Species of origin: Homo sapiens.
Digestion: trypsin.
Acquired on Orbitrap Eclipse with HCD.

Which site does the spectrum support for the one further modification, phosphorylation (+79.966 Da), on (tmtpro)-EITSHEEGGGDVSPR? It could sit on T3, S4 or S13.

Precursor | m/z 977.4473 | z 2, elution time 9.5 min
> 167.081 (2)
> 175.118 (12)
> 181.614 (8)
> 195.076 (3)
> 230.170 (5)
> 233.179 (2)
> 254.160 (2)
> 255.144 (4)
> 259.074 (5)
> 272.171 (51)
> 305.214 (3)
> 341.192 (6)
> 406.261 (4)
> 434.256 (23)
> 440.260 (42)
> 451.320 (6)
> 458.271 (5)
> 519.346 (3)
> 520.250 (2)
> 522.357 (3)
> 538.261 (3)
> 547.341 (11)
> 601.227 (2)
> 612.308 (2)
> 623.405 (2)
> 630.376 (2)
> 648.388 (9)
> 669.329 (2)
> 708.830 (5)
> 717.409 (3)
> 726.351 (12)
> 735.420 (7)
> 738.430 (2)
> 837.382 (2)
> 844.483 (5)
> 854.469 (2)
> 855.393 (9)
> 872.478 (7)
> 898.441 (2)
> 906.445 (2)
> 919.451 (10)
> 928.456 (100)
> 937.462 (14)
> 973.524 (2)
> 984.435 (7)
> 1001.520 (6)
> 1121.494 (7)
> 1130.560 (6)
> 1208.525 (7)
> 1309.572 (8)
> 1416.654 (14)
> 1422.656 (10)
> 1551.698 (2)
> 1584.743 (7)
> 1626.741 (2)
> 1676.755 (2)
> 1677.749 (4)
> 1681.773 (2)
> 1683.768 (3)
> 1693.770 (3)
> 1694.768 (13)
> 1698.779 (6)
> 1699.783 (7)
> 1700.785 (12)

For b4 at 735.420, b5 at 872.478 and b11 at 1416.654, S13 gives a match and placement on S4 gives none. On the basis of b3 at 648.388, b4 at 735.420 and b11 at 1416.654, the site that fits is S13, not T3. Site assignment: S13 ((tmtpro)-EITSHEEGGGDVS(ph)PR).

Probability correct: 99%
Fragment annotation: prec-H3PO4++ at 928.456, y2 at 272.171, y4-H3PO4 at 440.260, b1 at 434.256, b11 at 1416.654, y1 at 175.118, y8-H3PO4 at 726.351, b2 at 547.341, y14-H3PO4 at 1422.656, y9-H3PO4 at 855.393, b3 at 648.388, y13-H3PO4 at 1309.572, b4 at 735.420, b5 at 872.478, y12-H3PO4 at 1208.525, y10-H3PO4 at 984.435, y11-H3PO4 at 1121.494, b13-H3PO4 at 1584.743, y3-H3PO4 at 341.192, b6 at 1001.520, b7 at 1130.560, a5 at 844.483, b11++ at 708.830, a1 at 406.261, y2-NH3 at 255.144, a2 at 519.346, b4-H2O at 717.409, cleaved tag at 305.214, y7-H3PO4 at 669.329, y6-H3PO4 at 612.308, y2-H2O at 254.160, b3-H2O at 630.376, b5-H2O at 854.469, a6 at 973.524